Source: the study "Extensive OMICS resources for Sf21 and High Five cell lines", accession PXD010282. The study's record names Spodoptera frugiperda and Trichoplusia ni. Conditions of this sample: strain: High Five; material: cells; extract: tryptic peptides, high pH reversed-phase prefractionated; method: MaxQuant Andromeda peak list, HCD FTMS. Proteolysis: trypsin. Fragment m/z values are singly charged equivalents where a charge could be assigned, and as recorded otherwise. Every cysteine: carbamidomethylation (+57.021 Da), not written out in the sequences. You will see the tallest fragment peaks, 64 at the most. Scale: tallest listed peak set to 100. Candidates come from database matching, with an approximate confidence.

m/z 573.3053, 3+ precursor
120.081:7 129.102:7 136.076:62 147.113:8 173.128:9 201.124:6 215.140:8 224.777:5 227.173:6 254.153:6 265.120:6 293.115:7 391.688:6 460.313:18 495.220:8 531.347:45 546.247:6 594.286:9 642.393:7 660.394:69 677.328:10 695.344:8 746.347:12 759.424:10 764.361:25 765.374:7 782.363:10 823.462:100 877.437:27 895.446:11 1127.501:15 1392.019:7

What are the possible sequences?
LEHDVTSLYEASLIK
Probability: 0.99

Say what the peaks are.
129.102 is y1-H2O; 136.076 is Y immonium; 147.113 is y1; 173.128 is internal VT-CO; 201.124 is internal VT; 215.140 is a2; 227.173 is internal LI; 265.120 is internal YE-CO; 293.115 is internal YE; 391.688 is b7²⁺; 460.313 is y4; 495.220 is b4; 531.347 is y5; 594.286 is b5; 642.393 is y6-H2O; 660.394 is y6; 677.328 is b6-H2O; 695.344 is b6; 764.361 is b7-H2O; 782.363 is b7; 823.462 is y7; 877.437 is b8-H2O; 895.446 is b8

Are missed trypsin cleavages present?
Zero missed sites.

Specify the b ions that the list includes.
b4, b5, b6, b7 and b8.

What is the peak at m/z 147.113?
What appears at m/z 147.113 is y1, namely the last residue (K), charge 1+.